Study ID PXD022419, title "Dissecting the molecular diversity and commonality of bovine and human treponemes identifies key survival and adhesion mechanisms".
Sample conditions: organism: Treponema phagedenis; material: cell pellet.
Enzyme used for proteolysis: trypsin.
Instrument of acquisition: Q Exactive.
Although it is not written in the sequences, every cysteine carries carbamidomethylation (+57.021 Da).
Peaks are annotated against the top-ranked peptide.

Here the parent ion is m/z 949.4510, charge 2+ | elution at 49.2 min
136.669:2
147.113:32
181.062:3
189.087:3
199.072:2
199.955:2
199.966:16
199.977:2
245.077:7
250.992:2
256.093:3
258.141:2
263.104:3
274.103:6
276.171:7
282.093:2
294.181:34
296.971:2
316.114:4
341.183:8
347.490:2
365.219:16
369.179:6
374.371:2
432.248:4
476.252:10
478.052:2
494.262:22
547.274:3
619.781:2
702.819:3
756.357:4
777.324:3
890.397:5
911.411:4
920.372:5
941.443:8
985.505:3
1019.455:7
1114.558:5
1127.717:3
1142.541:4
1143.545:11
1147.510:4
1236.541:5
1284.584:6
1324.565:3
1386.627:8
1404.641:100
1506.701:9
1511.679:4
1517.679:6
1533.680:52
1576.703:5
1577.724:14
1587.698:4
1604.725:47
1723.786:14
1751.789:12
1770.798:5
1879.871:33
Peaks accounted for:
mz,ion
147.113,y1+ +K
294.181,y2+ +F
365.219,y3+ +A
494.262,y4+ +E
756.357,y6+ +FD
1284.584,y10+
274.103,b3+ +ESG
1142.541,b10+
1404.641,b12+ +FD
702.819,b12++
1533.680,b13+ +E
1604.725,b14+ +A
1751.789,b15+ +F
276.171,y2-H2O+
476.252,y4-H2O+
199.072,b2-H2O+
256.093,b3-H2O+
369.179,b4-H2O+
1386.627,b12-H2O+
1587.698,b14-NH3+
189.087,a2+
1723.786,a15+
245.077,internal DE
263.104,internal FD
316.114,internal DEA
Peptide: ESGLQVNREEFDEAFK - fairly confident, 90%
PTMs: none; Theoretical neutral mass: 1896.8854 Da; Precursor mass error: +1.1 ppm; Protein: Alanine--tRNA ligase (alaS, A0A0B7GYM9); Measured neutral mass: 1896.887 Da; Order not fixed by the main ion series: E1-G3, L4-V6, N7-E10, F11-D12